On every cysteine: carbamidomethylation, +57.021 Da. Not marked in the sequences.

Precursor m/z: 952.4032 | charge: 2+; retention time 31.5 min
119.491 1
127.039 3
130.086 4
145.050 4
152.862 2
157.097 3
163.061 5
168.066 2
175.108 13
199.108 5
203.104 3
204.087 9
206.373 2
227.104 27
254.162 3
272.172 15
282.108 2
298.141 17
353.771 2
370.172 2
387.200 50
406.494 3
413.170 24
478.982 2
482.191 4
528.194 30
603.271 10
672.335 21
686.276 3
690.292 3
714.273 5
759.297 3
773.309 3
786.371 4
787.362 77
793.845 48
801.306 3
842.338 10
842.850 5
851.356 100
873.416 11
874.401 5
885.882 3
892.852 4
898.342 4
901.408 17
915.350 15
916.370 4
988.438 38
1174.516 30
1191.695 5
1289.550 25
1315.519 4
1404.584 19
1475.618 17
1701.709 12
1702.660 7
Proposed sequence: TTPEADDWSNPSSEPRD
How sure: secure
Modifications: none
Chemical formula: C78H114N22O34
Theoretical neutral mass: 1902.7868 Da
Precursor mass error: +2.7 ppm
Matched intensity: 71%
Source protein: [Pyruvate dehydrogenase (acetyl-transferring)] kinase isozyme 3, mitochondrial (PDK3, Q15120)
Protein positions: 382-398
Taxon: Homo sapiens
Measured neutral mass: 1902.792 Da
Ion assignments: 387.200 -> y3; 603.271 -> y5; 787.362 -> y7; 901.408 -> y8; 988.438 -> y9; 1174.516 -> y10; 1289.550 -> y11; 1404.584 -> y12; 1475.618 -> y13; 1701.709 -> y15; 851.356 -> y15++; 203.104 -> b2; 916.370 -> b8; 885.882 -> b16++; 370.172 -> y3-NH3; 842.850 -> y15-NH3++; 175.108 -> a2; 199.108 -> internal TP; 227.104 -> internal PE; 254.162 -> internal PR; 298.141 -> internal PEA; 413.170 -> internal PEAD; 528.194 -> internal PEADD; 714.273 -> internal PEADDW

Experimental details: Sample organism: Homo sapiens. Dissociation method: HCD.